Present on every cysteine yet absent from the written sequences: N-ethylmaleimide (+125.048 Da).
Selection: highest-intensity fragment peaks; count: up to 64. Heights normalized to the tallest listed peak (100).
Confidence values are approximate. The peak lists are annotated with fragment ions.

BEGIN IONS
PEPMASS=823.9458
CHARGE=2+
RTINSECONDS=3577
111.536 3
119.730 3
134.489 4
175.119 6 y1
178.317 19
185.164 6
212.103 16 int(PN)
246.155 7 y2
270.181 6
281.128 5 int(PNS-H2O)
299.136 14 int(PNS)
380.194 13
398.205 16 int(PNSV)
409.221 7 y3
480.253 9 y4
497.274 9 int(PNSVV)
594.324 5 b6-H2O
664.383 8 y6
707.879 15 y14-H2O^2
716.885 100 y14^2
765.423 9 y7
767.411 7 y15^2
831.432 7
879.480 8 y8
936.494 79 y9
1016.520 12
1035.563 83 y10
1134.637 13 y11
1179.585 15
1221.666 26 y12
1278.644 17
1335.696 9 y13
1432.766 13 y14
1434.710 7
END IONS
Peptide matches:
- ITPNSVVGNTALAYAR, probability 99%
Mods: none
Calculated mass: 1645.8788 Da
Mass error: -1.0 ppm
Intensity explained: 81%
Backbone bonds with an ion: 14 of 15
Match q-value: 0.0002
Observed mass: 1645.877 Da
Residues the ladder does not order: A11-L12

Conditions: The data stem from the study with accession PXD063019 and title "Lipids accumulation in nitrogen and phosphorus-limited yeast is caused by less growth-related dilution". Organisms in this study: Yarrowia lipolytica and Rhodotorula toruloides. Sample conditions: strain: IFO0880; material: cells; method: label-free data-dependent acquisition, Orbitrap Fusion Lumos. Proteins were cut into peptides with trypsin. Fragmentation type: HCD.